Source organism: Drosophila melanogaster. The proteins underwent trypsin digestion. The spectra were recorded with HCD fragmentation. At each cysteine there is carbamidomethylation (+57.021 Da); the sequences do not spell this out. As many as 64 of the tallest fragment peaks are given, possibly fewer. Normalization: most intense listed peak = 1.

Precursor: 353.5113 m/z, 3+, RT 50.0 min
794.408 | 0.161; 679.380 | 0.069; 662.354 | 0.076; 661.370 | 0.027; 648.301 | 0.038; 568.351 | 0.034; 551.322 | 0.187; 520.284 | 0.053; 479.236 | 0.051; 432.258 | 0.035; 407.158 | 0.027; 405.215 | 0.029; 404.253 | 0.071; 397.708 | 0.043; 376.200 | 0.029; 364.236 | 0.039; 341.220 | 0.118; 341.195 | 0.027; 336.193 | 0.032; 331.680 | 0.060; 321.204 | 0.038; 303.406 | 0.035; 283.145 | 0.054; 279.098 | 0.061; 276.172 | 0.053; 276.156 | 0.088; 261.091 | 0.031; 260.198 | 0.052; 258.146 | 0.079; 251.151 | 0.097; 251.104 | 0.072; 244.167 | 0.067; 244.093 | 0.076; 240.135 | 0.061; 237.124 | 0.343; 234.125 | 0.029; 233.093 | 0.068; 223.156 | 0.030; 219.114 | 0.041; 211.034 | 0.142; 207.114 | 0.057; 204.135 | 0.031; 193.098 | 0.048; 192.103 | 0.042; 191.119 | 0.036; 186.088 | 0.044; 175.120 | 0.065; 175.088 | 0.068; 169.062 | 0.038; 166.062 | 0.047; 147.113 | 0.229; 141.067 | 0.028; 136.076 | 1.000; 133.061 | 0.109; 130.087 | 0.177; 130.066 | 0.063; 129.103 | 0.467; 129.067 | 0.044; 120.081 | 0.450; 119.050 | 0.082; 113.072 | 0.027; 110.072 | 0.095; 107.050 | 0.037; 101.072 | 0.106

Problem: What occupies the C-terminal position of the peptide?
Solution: K (lysine).

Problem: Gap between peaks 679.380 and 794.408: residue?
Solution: Taking the difference yields 115.028, in agreement with aspartate (D), residue mass 115.027.

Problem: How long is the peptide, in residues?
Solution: The peptide is 8 residues long.

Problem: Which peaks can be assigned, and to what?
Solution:
immonium Y: 136.076
y1-18: 129.103
immonium F: 120.081
a2: 237.124
y1: 147.113
y4: 551.322
y1-17: 130.087
y6: 794.408
immonium Q: 101.072
y2: 276.156
y2-18: 258.146
y5-17: 662.354
int DQ: 244.093
int YD-28: 251.104
y3: 404.253
y5: 679.380
int YD: 279.098
y5-17(2+): 331.680
int FK: 276.172
y7(2+): 479.236
y6(2+): 397.708
int FKE: 405.215
int YDQ: 407.158
y5-18: 661.370

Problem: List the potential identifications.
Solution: TYDQFKEK [0.99]

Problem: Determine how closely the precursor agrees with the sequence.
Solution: m/z calculated: 353.5100. Resulting error: +3.8 ppm.

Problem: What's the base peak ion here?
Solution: m/z 136.076: immonium Y, the immonium ion of tyrosine.